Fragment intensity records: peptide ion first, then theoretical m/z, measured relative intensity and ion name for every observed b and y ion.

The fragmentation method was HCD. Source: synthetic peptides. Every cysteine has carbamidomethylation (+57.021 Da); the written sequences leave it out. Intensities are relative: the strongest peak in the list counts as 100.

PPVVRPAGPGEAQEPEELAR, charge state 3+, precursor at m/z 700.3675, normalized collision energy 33
175.119	12	y1
195.113	4	b2
294.181	3	b3
357.693	13	y6²⁺
359.240	7	y3
486.243	4	y8²⁺
488.283	8	y4
529.293	11	b11²⁺
549.351	3	b5
564.812	8	b12²⁺
617.325	6	y5
628.841	9	b13²⁺
663.320	4	y12²⁺
691.831	12	y13²⁺
693.362	19	b14²⁺
714.378	65	y6
775.876	5	y15²⁺
843.421	16	y7
903.461	11	y17²⁺
952.995	22	y18²⁺
971.479	9	y8
1001.521	100	y19²⁺
1042.516	8	y9

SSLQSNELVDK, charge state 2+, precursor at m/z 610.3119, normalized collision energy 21
147.113	9	y1
175.071	12	b2
262.140	44	y2
288.155	17	b3
361.208	18	y3
416.214	30	b4
466.738	20	y8²⁺
474.292	8	y4
503.246	7	b5
523.280	100	y9²⁺
566.796	8	y10²⁺
603.335	5	y5
617.289	3	b6
717.378	19	y6
746.332	7	b7
804.410	90	y7
859.416	5	b8
932.468	59	y8
958.484	11	b9
1045.552	12	y9
1073.511	3	b10

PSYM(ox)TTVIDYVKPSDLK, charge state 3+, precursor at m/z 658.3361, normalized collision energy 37
147.113	96	y1
185.092	43	b2
260.197	63	y2
348.155	11	b3
375.224	16	y3
462.256	14	y4
495.191	19	b4
559.309	100	y5
596.238	10	b5
687.404	33	y6
697.286	12	b6
786.472	11	y7
796.355	13	b7
949.535	16	y8
1024.466	20	b9
1064.562	17	y9
1177.646	16	y10

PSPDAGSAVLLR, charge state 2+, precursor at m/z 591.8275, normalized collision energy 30
175.119	3	y1
185.092	21	b2
288.203	1	y2
397.172	2	b4
401.287	3	y3
468.209	2	b5
499.785	100	y10²⁺
500.355	3	y4
543.301	13	y11²⁺
571.393	6	y5
658.425	5	y6
715.446	21	y7
786.483	25	y8
901.510	19	y9
998.563	39	y10
1085.595	9	y11

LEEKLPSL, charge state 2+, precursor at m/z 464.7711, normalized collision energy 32
132.102	19	y1
219.134	17	y2
243.134	35	b2
316.187	100	y3
355.708	1	b6²⁺
372.177	5	b3
399.224	4	b7²⁺
429.271	23	y4
500.271	61	b4
557.366	9	y5
613.356	20	b5
686.408	25	y6
710.408	2	b6
797.440	12	b7
815.451	14	y7

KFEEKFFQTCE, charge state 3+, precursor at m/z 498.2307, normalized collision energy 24
148.060	100	y1
276.171	5	b2
308.091	32	y2
331.679	1	b5²⁺
405.213	13	b3
409.139	14	y3
478.747	10	b7²⁺
534.256	25	b4
537.197	3	y4
542.777	25	b8²⁺
593.301	54	b9²⁺
662.351	4	b5
673.316	50	b10²⁺
809.419	3	b6
956.488	3	b7
1084.546	2	b8
1185.594	1	b9

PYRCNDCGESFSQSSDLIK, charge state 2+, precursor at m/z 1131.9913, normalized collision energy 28
147.113	25	y1
260.197	20	y2
373.281	33	y3
417.224	9	b3
488.308	9	y4
575.340	12	y5
662.372	19	y6
801.309	12	b13²⁺
806.325	65	b6
844.825	15	b14²⁺
877.463	19	y8
945.854	100	b16²⁺
1001.933	9	y17²⁺
1002.397	61	b17²⁺
1058.939	33	b18²⁺
1111.563	12	y10
1152.420	33	b9
1239.452	11	b10
1386.520	21	b11
1457.658	38	y13
1473.552	18	b12
1688.643	11	b14
1775.675	10	b15
1890.702	22	b16

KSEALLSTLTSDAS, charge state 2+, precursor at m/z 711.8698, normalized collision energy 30
106.050	11	y1
177.087	39	y2
216.134	4	b2
292.114	8	y3
345.177	7	b3
379.146	13	y4
415.735	4	b8²⁺
416.214	13	b4
472.277	10	b9²⁺
480.194	20	y5
522.800	45	b10²⁺
529.298	64	b5
593.278	5	y6
623.830	11	b12²⁺
642.382	100	b6
659.348	7	b13²⁺
694.325	5	y7
729.414	30	b7
781.357	6	y8
830.462	50	b8
894.441	3	y9
943.546	76	b9
1044.594	25	b10
1131.626	6	b11
1246.652	24	b12

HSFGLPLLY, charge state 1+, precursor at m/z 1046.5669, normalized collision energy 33
182.081	1	y1
225.098	35	b2
295.165	10	y2
372.167	11	b3
408.249	1	y3
429.188	37	b4
505.302	27	y4
542.272	100	b5
618.386	3	y5
639.325	8	b6
752.409	19	b7
822.476	1	y7
865.493	16	b8
909.508	1	y8

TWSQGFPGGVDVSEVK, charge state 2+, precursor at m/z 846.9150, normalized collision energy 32
147.113	5	y1
246.181	7	y2
288.134	35	b2
375.166	7	b3
375.224	2	y3
462.256	15	y4
493.761	6	y10²⁺
503.225	3	b4
560.246	5	b5
561.324	13	y5
567.295	2	y11²⁺
676.351	10	y6
707.315	2	b6
775.420	2	y7
832.441	5	y8
889.463	8	y9
986.515	100	y10
1133.584	7	y11
1190.605	17	y12
1318.664	1	y13
1405.696	11	y14

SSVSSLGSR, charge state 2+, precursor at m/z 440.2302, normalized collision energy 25
175.071	16	b2
175.119	1	y1
262.151	1	y2
274.140	5	b3
303.664	1	y6²⁺
319.172	16	y3
353.198	6	y7²⁺
361.172	4	b4
396.714	1	y8²⁺
432.257	10	y4
519.289	29	y5
561.288	1	b6
606.321	100	y6
705.389	33	y7
792.421	2	y8

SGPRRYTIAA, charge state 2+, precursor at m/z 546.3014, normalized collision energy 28
161.092	70	y2
274.176	11	y3
277.662	14	b5²⁺
359.193	14	b6²⁺
409.717	25	b7²⁺
466.259	40	b8²⁺
474.275	10	y8²⁺
501.778	100	b9²⁺
502.785	8	y9²⁺
538.287	97	y5
554.316	10	b5
694.388	6	y6

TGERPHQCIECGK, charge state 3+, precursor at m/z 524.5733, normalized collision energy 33
147.113	45	y1
159.076	34	b2
204.134	58	y2
339.670	31	b6²⁺
364.165	93	y3
403.699	76	b7²⁺
444.220	42	b4
483.714	65	b8²⁺
493.208	41	y4
516.224	24	y8²⁺
540.256	31	b9²⁺
604.777	56	b10²⁺
606.292	38	y5
678.332	100	b6
707.322	35	y11²⁺
735.832	76	y12²⁺
766.322	40	y6

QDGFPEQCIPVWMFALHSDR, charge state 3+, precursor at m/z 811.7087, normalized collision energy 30
175.119	14	y1
244.093	21	b2
301.114	35	b3
377.178	11	y3
423.217	3	y7²⁺
448.183	12	b4
514.237	31	y4
581.777	6	y9²⁺
627.321	16	y5
679.837	28	y11²⁺
698.358	25	y6
736.379	4	y12²⁺
845.426	32	y7
880.424	4	y14²⁺
976.467	27	y8
993.472	25	y16²⁺
1075.451	6	b9
1162.546	37	y9
1358.667	100	y11